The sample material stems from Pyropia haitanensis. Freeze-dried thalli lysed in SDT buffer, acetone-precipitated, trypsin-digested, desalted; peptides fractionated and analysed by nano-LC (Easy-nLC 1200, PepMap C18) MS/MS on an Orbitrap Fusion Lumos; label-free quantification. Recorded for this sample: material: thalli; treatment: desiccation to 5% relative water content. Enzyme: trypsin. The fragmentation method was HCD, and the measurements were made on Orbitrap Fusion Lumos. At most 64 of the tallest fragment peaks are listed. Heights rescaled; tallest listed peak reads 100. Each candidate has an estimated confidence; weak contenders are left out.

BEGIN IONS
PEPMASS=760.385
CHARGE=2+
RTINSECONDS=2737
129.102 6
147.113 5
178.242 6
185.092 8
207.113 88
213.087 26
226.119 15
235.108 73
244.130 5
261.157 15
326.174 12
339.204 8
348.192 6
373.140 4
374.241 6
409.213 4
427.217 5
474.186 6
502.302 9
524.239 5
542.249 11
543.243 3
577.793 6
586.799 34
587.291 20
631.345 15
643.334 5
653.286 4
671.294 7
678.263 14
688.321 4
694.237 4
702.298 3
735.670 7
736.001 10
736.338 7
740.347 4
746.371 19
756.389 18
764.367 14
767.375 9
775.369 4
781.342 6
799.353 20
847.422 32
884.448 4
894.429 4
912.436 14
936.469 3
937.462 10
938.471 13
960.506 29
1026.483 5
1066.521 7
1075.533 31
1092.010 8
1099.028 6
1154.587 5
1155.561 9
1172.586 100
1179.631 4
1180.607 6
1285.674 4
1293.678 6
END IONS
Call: SFLPDLTDEQINK [99%]
PTMs: none
Elemental formula: C67H106N16O24
Explained intensity: 69%
Cleavages seen: 11 of 12
Measured neutral mass: 1518.755 Da
Cleavage: one end was not made by the enzyme
Order not fixed by the main ion series: S1-F2
Ions assigned:
- y1-H2O, 129.102
- y1, 147.113
- int PD-CO, 185.092
- a2, 207.113
- int PD, 213.087
- b2, 235.108
- y2-NH3, 244.130
- y2, 261.157
- int LPD, 326.174
- b3, 348.192
- int DEQ, 373.140
- y3, 374.241
- int TDEQ, 474.186
- y4, 502.302
- int PDLTD, 542.249
- y10-H2O^2+, 577.793
- y10^2+, 586.799
- y5, 631.345
- y11^2+, 643.334
- int PDLTDE, 671.294
- y6, 746.371
- b7-H2O, 756.389
- y7, 847.422
- y8, 960.506
- y9, 1075.533
- y10-H2O, 1154.587
- y10-NH3, 1155.561
- y10, 1172.586
- y11, 1285.674